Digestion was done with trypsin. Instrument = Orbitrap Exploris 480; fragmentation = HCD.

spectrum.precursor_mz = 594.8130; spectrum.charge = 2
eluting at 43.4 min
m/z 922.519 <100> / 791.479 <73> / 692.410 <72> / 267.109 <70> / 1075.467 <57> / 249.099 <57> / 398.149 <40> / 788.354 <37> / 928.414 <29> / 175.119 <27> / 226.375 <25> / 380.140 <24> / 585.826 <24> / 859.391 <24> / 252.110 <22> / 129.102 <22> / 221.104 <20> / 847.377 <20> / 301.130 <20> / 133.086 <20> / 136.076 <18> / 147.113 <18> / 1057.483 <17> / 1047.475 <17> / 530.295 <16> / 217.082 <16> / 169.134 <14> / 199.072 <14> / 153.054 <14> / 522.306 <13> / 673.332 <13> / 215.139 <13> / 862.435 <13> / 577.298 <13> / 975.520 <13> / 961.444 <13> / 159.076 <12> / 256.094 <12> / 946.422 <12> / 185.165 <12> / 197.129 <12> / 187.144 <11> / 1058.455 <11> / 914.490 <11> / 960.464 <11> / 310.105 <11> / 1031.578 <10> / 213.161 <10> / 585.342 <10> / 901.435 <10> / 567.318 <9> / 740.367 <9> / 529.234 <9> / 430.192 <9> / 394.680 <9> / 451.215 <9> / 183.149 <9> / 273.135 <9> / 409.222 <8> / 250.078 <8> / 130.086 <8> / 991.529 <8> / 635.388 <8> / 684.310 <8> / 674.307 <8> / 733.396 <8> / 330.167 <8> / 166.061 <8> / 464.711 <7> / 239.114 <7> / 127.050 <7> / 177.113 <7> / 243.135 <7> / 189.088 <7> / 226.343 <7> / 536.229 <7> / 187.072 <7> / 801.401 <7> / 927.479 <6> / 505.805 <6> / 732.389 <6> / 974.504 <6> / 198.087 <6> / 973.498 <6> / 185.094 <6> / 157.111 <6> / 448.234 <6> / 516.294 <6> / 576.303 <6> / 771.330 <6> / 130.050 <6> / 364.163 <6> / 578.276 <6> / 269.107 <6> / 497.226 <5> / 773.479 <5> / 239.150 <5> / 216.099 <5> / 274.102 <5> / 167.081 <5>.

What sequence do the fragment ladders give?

Since the precursor at m/z 594.8130 has charge 2+, its neutral mass is 1187.611 Da.

y-ion series, C-terminus onward, starting at 19.018 (water plus a proton):
y1 175.119: +156.101 = R
y3 409.222: +234.103 = possibly A + Y, or F + S, or H + P (order not shown)
y4 522.306: +113.084 = L/I
y5 635.388: +113.082 = L/I
y6 692.410: +57.022 = G
y7 791.479: +99.069 = V
y8 922.519: +131.040 = M
From the last y ion to the intact peptide (MH+): 266.10 = possibly E + H (order not shown)

Starting from a proton (1.007), the b series reads from the N-terminus:
b2 267.109: +266.102 = possibly E + H (order not shown)
b3 398.149: +131.040 = M
b? 927.479: +529.330 = residues not identified by this step
Last b ion to MH+ minus water: 243.13 = possibly D + K, or R + S (order not shown)

From b 927.479, y 409.222 and the neutral mass: 147.08 = F
From b 927.479, y 175.119 and the neutral mass: 87.03 = S

Combined: (266.102 Da)MVGLLFSR. These steps give only the mass of each gap. L stands for leucine or isoleucine, which have the same mass.

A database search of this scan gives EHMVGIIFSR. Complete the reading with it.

266.102: EH, 266.102 by calculation
Peptide mass: 1187.612 Da (calculated).

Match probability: 99%
Annotated peaks:
175.12,y1
239.11,a2
249.10,b2-H2O
267.11,b2
380.14,b3-H2O
398.15,b3
409.22,y3
522.31,y4
530.30,y9^2
536.23,b5-H2O
635.39,y5
692.41,y6
791.48,y7
922.52,y8
927.48,b8